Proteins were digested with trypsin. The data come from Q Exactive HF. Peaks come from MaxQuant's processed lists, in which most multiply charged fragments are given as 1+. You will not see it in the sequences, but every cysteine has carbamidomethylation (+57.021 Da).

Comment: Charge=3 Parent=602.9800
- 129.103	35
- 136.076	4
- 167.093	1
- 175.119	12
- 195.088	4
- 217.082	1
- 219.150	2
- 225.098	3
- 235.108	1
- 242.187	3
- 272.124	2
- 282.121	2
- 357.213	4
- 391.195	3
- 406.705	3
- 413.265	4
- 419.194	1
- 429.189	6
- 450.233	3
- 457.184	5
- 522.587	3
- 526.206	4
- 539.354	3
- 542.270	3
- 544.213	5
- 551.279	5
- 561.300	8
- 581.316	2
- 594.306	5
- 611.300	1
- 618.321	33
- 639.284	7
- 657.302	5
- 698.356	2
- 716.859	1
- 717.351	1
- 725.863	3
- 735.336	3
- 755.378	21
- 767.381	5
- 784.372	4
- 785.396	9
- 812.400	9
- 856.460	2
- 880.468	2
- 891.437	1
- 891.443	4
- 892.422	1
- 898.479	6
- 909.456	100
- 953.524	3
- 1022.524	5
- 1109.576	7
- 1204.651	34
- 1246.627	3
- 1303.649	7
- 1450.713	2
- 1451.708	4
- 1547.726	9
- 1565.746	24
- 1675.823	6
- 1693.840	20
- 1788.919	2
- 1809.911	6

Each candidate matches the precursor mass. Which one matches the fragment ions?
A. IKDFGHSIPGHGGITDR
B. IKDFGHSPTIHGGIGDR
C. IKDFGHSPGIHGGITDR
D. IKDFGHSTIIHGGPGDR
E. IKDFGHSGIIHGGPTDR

A
Matched fragment ions of the b and y series: 21 for A, 14 for B, 17 for C, 14 for D and 15 for E.

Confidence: 99%
Ion assignments: [(175.119, "y1"), (391.195, "y3"), (618.321, "y6"), (755.378, "y7"), (812.400, "y8"), (406.705, "y8²⁺"), (909.456, "y9"), (1022.524, "y10"), (1109.576, "y11"), (1450.713, "y14"), (725.863, "y14²⁺"), (1565.746, "y15"), (522.587, "y15³⁺"), (1693.840, "y16"), (242.187, "b2"), (357.213, "b3"), (561.300, "b5"), (698.356, "b6"), (785.396, "b7"), (898.479, "b8"), (1246.627, "b12"), (1303.649, "b13"), (891.443, "y9-H2O"), (892.422, "y9-NH3"), (716.859, "y14-H2O²⁺"), (717.351, "y14-NH3²⁺"), (1547.726, "y15-H2O"), (1675.823, "y16-H2O"), (767.381, "b7-H2O"), (880.468, "b8-H2O"), (167.093, "int GH-CO"), (195.088, "int GH"), (217.082, "int TD"), (225.098, "int HS"), (282.121, "int GHS"), (429.189, "int FGHS"), (457.184, "int DFGH"), (1451.708, "y14+i")]